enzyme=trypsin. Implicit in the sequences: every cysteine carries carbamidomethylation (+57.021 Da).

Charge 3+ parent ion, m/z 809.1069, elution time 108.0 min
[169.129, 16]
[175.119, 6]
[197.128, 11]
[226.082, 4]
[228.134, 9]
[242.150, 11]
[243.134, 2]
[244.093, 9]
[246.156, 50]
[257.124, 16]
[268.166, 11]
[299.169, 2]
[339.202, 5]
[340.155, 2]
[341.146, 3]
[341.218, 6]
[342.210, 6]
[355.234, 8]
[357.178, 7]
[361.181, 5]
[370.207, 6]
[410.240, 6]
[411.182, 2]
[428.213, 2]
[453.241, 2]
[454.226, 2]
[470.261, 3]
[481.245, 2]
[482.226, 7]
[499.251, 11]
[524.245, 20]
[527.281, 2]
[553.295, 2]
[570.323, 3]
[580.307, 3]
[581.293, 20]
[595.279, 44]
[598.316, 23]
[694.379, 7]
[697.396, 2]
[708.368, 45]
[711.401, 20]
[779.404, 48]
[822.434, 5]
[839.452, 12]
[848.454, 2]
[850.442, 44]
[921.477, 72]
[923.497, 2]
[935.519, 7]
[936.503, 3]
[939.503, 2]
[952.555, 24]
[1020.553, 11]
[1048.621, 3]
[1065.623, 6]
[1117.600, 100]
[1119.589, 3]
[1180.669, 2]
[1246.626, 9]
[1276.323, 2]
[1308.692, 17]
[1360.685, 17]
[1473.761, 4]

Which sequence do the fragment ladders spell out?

The precursor appears at m/z 809.1069 with charge 3+; its neutral mass is 2424.299 Da.

Start at 19.018 (water plus a proton) and follow the y series from the C-terminus:
y1 175.119: +156.101 = R
y2 246.156: +71.037 = A
y3 361.181: +115.025 = D
y4 524.245: +163.064 = Y
y5 595.279: +71.034 = A
y6 708.368: +113.089 = L/I
y7 779.404: +71.036 = A
y8 850.442: +71.038 = A
y9 921.477: +71.035 = A
y10 1020.553: +99.076 = V
y11 1117.600: +97.047 = P
y12 1246.626: +129.026 = E
y13 1360.685: +114.059 = N
y14 1473.761: +113.076 = L/I
MH+ minus the last y ion: 951.55 = a gap that this step does not resolve

The b series goes from the N-terminus, and its starting value is a proton (1.007):
b? 257.124: +256.117 = perhaps Q + Q
b? 370.207: +113.083 = L/I
b? 499.251: +129.044 = E
b? 598.316: +99.065 = V
b? 711.401: +113.085 = L/I
b? 839.452: +128.051 = Q
b? 952.555: +113.103 = L/I
b? 1065.623: +113.068 = L/I

So far the sequence reads (256.117 Da)LEVLQLLNEPVAAALAYDAR, with masses in place of the unread parts. Mass does not tell L from I, so L stands for either.

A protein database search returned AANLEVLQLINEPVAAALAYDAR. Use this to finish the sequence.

256.117 Da is AAN, whose residues add up to 256.117.
Whole peptide: calculated 2424.301 Da, measured 2424.299.

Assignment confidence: confident, 99%
Ion assignments: 175.119 is y1, 246.156 is y2, 361.181 is y3, 524.245 is y4, 595.279 is y5, 708.368 is y6, 779.404 is y7, 850.442 is y8, 921.477 is y9, 1020.553 is y10, 1117.600 is y11, 1246.626 is y12, 1360.685 is y13, 1473.761 is y14, 257.124 is b3, 370.207 is b4, 499.251 is b5, 598.316 is b6, 711.401 is b7, 839.452 is b8, 952.555 is b9, 1065.623 is b10, 481.245 is b5-18, 482.226 is b5-17, 580.307 is b6-18, 581.293 is b6-17, 694.379 is b7-17, 822.434 is b8-17, 935.519 is b9-17, 570.323 is a6, 197.128 is internal PV, 226.082 is internal NE-18, 228.134 is internal NL, 242.150 is internal LQ, 243.134 is internal LE, 244.093 is internal NE, 268.166 is internal PVA, 299.169 is internal ANL, 339.202 is internal PVAA, 341.146 is internal NEP, 341.218 is internal VLQ, 355.234 is internal LQL, 357.178 is internal NLE, 410.240 is internal PVAAA, 428.213 is internal ANLE, 454.226 is internal INEP, 470.261 is internal EVLQ